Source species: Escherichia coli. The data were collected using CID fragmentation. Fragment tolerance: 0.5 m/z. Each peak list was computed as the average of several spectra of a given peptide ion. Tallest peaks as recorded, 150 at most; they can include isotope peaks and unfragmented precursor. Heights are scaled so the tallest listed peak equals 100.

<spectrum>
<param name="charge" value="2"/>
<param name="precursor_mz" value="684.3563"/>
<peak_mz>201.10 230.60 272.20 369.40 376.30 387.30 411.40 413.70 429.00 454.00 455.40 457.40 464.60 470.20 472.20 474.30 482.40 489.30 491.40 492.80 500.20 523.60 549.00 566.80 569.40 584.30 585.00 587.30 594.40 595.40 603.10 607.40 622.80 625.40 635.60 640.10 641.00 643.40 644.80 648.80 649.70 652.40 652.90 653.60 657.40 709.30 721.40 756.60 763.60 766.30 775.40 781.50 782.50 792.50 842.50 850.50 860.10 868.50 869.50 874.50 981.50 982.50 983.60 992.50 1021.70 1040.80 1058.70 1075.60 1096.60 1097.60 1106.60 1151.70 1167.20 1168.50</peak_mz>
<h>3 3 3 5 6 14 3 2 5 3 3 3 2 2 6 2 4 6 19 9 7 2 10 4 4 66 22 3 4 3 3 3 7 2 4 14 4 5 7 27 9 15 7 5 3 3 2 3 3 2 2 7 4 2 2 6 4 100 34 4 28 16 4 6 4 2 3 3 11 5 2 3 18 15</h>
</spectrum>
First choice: AEADISEYITKK
Reliability: 99%
Theoretical neutral mass: 1366.6980 Da
Share of listed intensity explained: 64%
Bonds covered: 9 of 11
Taxon: Escherichia coli
Order not fixed by the main ion series: T10-K12
Assignments: {"868.50": "y7", "584.30": "y10²⁺", "869.50": "y7 M+1", "981.50": "y8", "648.80": "y11²⁺", "491.40": "y8²⁺", "982.50": "y8 M+1", "652.40": "y5", "640.10": "y11-H2O²⁺", "387.30": "b4", "1096.60": "y9", "549.00": "y9²⁺", "781.50": "y6", "500.20": "b5", "489.30": "y4", "992.50": "b9", "376.30": "y3", "850.50": "y7-H2O", "1097.60": "y9 M+1", "782.50": "y6 M+1", "587.30": "b6", "201.10": "b2", "272.20": "b3", "1075.60": "b10-H2O"}